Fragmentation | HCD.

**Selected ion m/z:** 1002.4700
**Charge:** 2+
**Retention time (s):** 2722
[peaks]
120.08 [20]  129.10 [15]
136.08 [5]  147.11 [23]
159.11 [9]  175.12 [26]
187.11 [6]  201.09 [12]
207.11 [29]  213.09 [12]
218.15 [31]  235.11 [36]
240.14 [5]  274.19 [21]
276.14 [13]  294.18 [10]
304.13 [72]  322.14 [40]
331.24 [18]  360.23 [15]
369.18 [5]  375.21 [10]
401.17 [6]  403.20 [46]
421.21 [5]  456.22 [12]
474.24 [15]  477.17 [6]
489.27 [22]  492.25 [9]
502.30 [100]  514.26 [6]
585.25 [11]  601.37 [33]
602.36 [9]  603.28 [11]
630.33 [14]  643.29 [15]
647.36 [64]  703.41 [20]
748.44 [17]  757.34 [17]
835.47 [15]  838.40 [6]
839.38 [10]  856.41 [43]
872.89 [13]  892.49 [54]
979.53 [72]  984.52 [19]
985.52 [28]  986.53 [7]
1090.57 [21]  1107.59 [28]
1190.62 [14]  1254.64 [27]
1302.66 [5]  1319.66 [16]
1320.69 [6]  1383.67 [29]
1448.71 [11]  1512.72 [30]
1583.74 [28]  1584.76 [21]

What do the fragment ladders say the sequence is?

Precursor m/z 1002.4700, charge 2+, neutral mass 2002.925 Da.

Take water plus a proton (19.018) as the start and read the y series from the C-terminus:
y1 147.11: +128.09 = K
y2 218.15: +71.04 = A
y3 331.24: +113.09 = L/I
y5 502.30: +171.06 = a gap consistent with G + N
y6 601.37: +99.07 = V
y7 748.44: +147.07 = F
y8 835.47: +87.03 = S
y9 892.49: +57.02 = G
y10 979.53: +87.04 = S
y11 1107.59: +128.06 = Q
y12 1254.64: +147.05 = M(+15.99)
y13 1383.67: +129.03 = E
y14 1512.72: +129.05 = E
y15 1583.74: +71.02 = A
Gap between the last y ion and the whole peptide (MH+): 420.19 = an unread stretch

The b ions, taken from the N-terminus, build up from a proton (1.007):
b2 235.11: +234.10 = a gap consistent with A + Y, or F + S, or H + P
b3 322.14: +87.03 = S
b4 421.21: +99.07 = V
b5 492.25: +71.04 = A

These singly charged ions give only part of the sequence: (234.10 Da)SVAEEM[Oxidation]QSGSFV(171.06 Da)LAK. L stands for leucine or isoleucine, which have the same mass.

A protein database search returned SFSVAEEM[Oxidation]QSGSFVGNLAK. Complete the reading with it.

The gap of 234.10 is SF, calculated 234.100.
The gap of 171.06 is GN, calculated 171.064.
The whole peptide comes to 2002.931 Da, against 2002.925 measured.

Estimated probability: 90%
Assignments:
y1+	147.11
y2+	218.15
y3+	331.24
y5+	502.30
y6+	601.37
y7+	748.44
y8+	835.47
y9+	892.49
y10+	979.53
y11+	1107.59
y12+	1254.64
y13+	1383.67
y14+	1512.72
y15+	1583.74
b2+	235.11
b3+	322.14
b4+	421.21
b5+	492.25
y1-H2O+	129.10
y11-NH3+	1090.57
y12-CH4SO+	1190.62
y13-CH4SO+	1319.66
y14-CH4SO+	1448.71
b3-H2O+	304.13
b4-H2O+	403.20
b5-H2O+	474.24
b6-H2O+	603.28
a2+	207.11
int. SV-CO	159.11
int. SV	187.11
int. AE	201.09
int. AEEM[Oxidation]	477.17
immonium F	120.08